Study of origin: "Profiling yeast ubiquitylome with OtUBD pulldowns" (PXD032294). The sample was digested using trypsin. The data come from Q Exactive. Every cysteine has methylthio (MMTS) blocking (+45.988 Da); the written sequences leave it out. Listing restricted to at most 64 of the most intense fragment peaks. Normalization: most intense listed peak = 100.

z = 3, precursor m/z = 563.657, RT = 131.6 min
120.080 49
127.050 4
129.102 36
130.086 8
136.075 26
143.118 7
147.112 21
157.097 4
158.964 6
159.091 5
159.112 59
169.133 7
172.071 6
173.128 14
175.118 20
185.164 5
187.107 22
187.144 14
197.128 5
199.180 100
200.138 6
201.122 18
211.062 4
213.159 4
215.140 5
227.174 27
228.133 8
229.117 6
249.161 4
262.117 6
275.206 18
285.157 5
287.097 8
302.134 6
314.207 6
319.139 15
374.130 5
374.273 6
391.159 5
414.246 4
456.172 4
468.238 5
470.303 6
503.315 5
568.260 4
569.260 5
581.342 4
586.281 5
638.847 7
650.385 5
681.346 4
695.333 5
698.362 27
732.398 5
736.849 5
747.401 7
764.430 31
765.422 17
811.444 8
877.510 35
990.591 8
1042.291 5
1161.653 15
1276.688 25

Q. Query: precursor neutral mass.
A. First m/z − 1.00728, then × 3: 1687.949 Da.

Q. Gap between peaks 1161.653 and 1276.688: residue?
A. The residue matching the gap of 115.035 is aspartate (D), residue mass 115.027.

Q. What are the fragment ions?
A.
120.080  Imm-F
129.102  y1-H2O
130.086  y1-NH3
147.112  y1
159.112  int(SV-CO)
172.071  int(GN)
173.128  int(LS-CO)
187.107  int(SV)
199.180  a2
200.138  int(NL-CO)
201.122  int(LS)
227.174  b2
228.133  int(NL)
229.117  int(EV)
262.117  int(NF)
275.206  y2
285.157  int(GNL)
287.097  int(DGN)
302.134  int(SVD)
314.207  b3
374.273  y3
391.159  int(NFE)
503.315  y4
638.847  y11++
650.385  y5
681.346  b7-H2O
747.401  y6-NH3
764.430  y6
877.510  y7
990.591  y8
1161.653  y10
1276.688  y11

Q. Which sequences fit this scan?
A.
#1 LLSVDGNLLNFEVKK, confident, 99%

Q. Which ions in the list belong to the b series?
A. b2 and b3.

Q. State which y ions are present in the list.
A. y1, y2, y3, y4, y5, y6, y7, y8, y10 and y11.

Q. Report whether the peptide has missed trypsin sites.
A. Cleavage was missed after K14, for a total of 1.

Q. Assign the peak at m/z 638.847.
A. The ion y11++ accounts for m/z 638.847: the last 11 residues (DGNLLNFEVKK), charge 2+.